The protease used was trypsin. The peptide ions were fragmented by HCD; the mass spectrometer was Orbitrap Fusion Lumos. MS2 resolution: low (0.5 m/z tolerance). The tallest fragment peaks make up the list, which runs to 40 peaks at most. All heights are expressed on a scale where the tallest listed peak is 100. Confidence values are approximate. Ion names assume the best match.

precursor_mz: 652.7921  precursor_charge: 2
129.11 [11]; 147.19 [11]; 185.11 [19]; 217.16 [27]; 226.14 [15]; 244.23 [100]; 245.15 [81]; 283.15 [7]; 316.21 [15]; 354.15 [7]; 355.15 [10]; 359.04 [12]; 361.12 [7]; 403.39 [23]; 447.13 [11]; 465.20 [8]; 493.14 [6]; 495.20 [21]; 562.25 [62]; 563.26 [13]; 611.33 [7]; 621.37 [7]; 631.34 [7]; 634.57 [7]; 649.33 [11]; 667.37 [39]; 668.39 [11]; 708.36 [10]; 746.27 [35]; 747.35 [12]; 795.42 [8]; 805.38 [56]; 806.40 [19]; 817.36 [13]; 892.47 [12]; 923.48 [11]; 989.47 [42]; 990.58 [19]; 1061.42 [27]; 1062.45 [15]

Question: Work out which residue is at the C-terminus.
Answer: Lysine, i.e. K.

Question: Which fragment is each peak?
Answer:
y1 +K 147.19
y2 +P 244.23
y5 +HDD 611.33
y6 +P 708.36
y7 +P 805.38
y7++ 403.39
y8 +S 892.47
y9 +P 989.47
y9++ 495.20
b3 +DEA 316.21
b10 1061.42
y1-H2O 129.11
y2-H2O 226.14
a2 217.16
y7 iso1 806.40
y9 iso1 990.58
b10 iso1 1062.45

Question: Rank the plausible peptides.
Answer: DEAPSPPHDDPK 0.99

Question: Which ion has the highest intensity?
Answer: That peak, m/z 244.23, is y2: the last 2 residues (PK), charge 1+.